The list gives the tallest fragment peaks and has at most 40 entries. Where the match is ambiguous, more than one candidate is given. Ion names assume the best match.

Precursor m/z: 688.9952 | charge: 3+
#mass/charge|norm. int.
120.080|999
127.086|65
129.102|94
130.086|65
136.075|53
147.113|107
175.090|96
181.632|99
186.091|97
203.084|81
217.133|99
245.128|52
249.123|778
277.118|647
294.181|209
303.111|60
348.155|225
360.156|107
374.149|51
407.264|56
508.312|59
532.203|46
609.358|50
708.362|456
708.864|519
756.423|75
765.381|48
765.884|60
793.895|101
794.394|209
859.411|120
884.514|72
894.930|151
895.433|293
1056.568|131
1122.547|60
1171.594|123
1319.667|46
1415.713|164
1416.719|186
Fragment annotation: 147.113: y1 +K, 294.181: y2 +F, 407.264: y3 +L, 508.312: y4 +T, 609.358: y5 +T, 756.423: y6 +F, 884.514: y7 +K, 1056.568: y9 +GD, 1171.594: y10 +D, 1415.713: y12 +PF, 708.362: y12^2+, 765.381: y13^2+ +N, 793.895: y14^2+ +G, 859.411: y15^2+ +M, 894.930: y16^2+ +A, 277.118: b2 +FE, 348.155: b3 +A, 129.102: y1-18, 130.086: y1-17, 249.123: a2, 175.090: int AM-28, 203.084: int AM, 217.133: int PF-28, 245.128: int PF, 303.111: int MGN, 360.156: int PFD, 374.149: int AMGN, 532.203: int PFDGD, 120.080: Imm-F, 708.864: y12^2+ isotope, 765.884: y13^2+ isotope, 895.433: y16^2+ isotope, 1416.719: y12 isotope
Rank 1: FEAMGNPFDGDKFTTLFK
Match probability: 99%
Next best: none
Modifications: none | Formula: C96H137N21O28S | Calculated monoisotopic mass: 2063.9663 Da | Error: -1.2 ppm | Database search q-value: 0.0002 | Observed mass: 2063.964 Da

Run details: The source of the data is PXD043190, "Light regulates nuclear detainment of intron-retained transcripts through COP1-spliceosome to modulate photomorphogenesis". The sample is from Arabidopsis thaliana. Sample conditions: genotype: DCS3 overexpression (HA tag); treatment: immunoprecipitation bait DCS3 (HA tag). The proteins underwent trypsin digestion. Instrument: Orbitrap Fusion (fragmentation by HCD).